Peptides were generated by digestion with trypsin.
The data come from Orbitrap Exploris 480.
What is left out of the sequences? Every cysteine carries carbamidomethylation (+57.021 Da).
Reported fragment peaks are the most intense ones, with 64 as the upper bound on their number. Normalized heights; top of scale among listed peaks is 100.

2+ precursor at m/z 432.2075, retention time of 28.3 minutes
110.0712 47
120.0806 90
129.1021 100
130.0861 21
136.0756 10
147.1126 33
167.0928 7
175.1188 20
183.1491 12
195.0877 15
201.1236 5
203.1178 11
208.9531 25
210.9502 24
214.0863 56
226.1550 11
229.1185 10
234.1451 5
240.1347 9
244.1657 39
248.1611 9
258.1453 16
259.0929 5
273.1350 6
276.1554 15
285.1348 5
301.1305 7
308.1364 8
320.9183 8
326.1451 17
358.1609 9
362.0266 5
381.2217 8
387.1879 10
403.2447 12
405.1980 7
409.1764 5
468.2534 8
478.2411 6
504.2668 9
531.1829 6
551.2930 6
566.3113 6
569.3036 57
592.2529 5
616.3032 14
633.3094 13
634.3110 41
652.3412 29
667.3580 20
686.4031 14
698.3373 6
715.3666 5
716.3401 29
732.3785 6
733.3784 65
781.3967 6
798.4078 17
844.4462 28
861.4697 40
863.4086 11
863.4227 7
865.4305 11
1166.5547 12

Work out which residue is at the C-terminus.
It is lysine (K).

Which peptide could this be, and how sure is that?
#1 FM(+15.99)TSHPK (confidence 99%)

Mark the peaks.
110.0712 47 imm H
120.0806 90 imm F
129.1021 100 y1-H2O
130.0861 21 y1-NH3
136.0756 10 n/a
147.1126 33 y1
167.0928 7 n/a
175.1188 20 n/a
183.1491 12 n/a
195.0877 15 n/a
201.1236 5 n/a
203.1178 11 n/a
208.9531 25 n/a
210.9502 24 n/a
214.0863 56 n/a
226.1550 11 y2-H2O
229.1185 10 n/a
234.1451 5 n/a
240.1347 9 n/a
244.1657 39 y2
248.1611 9 n/a
258.1453 16 n/a
259.0929 5 n/a
273.1350 6 n/a
276.1554 15 n/a
285.1348 5 n/a
301.1305 7 n/a
308.1364 8 internal-TSH-H2O
320.9183 8 n/a
326.1451 17 internal-TSH
358.1609 9 n/a
362.0266 5 n/a
381.2217 8 y3
387.1879 10 n/a
403.2447 12 n/a
405.1980 7 n/a
409.1764 5 n/a
468.2534 8 y4
478.2411 6 n/a
504.2668 9 n/a
531.1829 6 n/a
551.2930 6 y5-H2O
566.3113 6 n/a
569.3036 57 y5
592.2529 5 n/a
616.3032 14 n/a
633.3094 13 n/a
634.3110 41 n/a
652.3412 29 y6-CH4SO
667.3580 20 n/a
686.4031 14 n/a
698.3373 6 y6-H2O
715.3666 5 n/a
716.3401 29 y6
732.3785 6 n/a
733.3784 65 n/a
781.3967 6 n/a
798.4078 17 n/a
844.4462 28 n/a
861.4697 40 n/a
863.4086 11 prec
863.4227 7 n/a
865.4305 11 n/a
1166.5547 12 n/a

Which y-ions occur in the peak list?
y1, y2, y3, y4, y5 and y6.

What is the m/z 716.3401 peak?
Ion: y6. m/z: 716.3401. Corresponds to the last 6 residues (MTSHPK), charge 1+.

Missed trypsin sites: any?
None.

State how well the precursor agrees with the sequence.
Compared with the calculated m/z (432.2076), the error amounts to -0.3 ppm.